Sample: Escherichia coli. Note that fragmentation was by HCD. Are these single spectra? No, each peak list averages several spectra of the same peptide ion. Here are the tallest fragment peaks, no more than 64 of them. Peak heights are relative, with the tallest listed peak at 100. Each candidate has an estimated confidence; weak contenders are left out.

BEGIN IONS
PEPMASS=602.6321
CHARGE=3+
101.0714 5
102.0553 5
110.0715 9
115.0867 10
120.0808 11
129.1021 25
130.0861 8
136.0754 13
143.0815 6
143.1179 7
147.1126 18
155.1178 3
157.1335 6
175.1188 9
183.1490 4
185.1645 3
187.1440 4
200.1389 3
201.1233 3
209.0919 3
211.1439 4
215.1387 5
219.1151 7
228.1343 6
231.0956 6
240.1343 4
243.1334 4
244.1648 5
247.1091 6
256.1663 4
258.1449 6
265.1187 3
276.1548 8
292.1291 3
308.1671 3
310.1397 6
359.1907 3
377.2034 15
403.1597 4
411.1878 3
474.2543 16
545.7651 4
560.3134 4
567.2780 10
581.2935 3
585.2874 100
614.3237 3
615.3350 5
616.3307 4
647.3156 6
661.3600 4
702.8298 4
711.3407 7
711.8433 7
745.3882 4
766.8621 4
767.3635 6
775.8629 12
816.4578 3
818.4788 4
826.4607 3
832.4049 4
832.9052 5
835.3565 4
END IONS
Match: AAIEQGREPSWGFTEK (99%)
Molecular formula: C80H120N22O26
Assigned peaks: {"immonium Q": 101.0714, "immonium E": 102.0553, "a2": 115.0867, "immonium F": 120.0808, "y1-H2O": 129.1021, "y1-NH3": 130.0861, "b2": 143.0815, "y1": 147.1126, "b3": 256.1663, "y2-H2O": 258.1449, "y2": 276.1548, "y3-H2O": 359.1907, "y3": 377.2034, "y5": 581.2935, "y11++": 647.3156, "y12-NH3++": 702.8298, "y12++": 711.3407, "y12++ M+1": 711.8433, "y13-H2O++": 766.8621, "y6": 767.3635, "y13++": 775.8629, "y14++": 832.4049, "y14++ M+1": 832.9052}